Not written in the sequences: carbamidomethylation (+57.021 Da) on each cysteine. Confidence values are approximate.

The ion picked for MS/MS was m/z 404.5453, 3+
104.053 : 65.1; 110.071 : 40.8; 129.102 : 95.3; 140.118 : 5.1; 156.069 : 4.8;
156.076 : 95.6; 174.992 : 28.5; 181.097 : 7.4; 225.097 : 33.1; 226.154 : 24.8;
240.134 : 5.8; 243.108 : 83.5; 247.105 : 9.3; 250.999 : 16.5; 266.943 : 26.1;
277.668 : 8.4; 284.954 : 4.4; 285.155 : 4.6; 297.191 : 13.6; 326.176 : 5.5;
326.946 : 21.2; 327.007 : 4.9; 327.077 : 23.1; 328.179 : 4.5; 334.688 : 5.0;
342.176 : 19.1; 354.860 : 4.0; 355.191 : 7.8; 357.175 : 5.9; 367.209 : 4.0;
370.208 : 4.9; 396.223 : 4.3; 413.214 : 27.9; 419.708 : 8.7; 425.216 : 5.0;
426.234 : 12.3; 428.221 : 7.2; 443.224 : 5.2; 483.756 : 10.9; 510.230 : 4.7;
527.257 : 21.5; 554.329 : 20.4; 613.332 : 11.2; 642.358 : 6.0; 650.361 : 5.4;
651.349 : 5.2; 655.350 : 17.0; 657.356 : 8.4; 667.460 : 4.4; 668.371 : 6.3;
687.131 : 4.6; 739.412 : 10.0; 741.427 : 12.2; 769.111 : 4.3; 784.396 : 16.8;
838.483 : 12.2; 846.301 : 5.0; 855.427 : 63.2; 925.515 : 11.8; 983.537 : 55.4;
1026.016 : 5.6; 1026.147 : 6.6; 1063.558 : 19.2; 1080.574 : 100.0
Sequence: MPKAEKNAVSH
Probability correct: 99%
Other contenders: -
PTMs: none
Precursor error: +1.0 ppm
Cleavages seen: 10 of 10
Protein match: Inosine triphosphate pyrophosphatase (ITPA, Q9BY32)
Location: 167-177
Observed mass: 1210.614 Da
Stretches of unproven order: none
Peak annotations:
y1 +H: 156.076
y2 +S: 243.108
y3 +V: 342.176
y4 +A: 413.214
y5 +N: 527.257
y6 +K: 655.350
y6^2: 328.179
y7 +E: 784.396
y8 +A: 855.427
y8^2: 428.221
y9 +K: 983.537
y10 +P: 1080.574
y2-H2O: 225.097
y5-NH3: 510.230
y8-NH3^2: 419.708
y9-NH3^2: 483.756
y10-NH3: 1063.558
int PK: 226.154
int NAV: 285.155
int PKA: 297.191
int PKAE: 426.234
int AEKN: 443.224
int PKAEK: 554.329
int PKAEKN: 668.371
imm(M): 104.053
imm(H): 110.071

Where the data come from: PMA-differentiated THP-1 cells infected with BCG-GFP; lysis, immunoprecipitation with W6/32 (HLA class I), acid elution, RP-HPLC cleanup into two pooled fractions (odd/even); nanoLC-MS/MS on Orbitrap Fusion Lumos, HCD, searched with no enzyme specificity. Sample conditions: organism: Homo sapiens infected with Mycobacterium bovis BCG; strain: THP-1; material: macrophage-like cells (PMA-differentiated); treatment: infection with BCG-GFP; extract: HLA class I-bound peptides (W6/32 immunoprecipitation); fraction: pooled even HPLC fractions. No digest: the peptides were measured without adding a protease. Analysis was carried out on Orbitrap Fusion Lumos.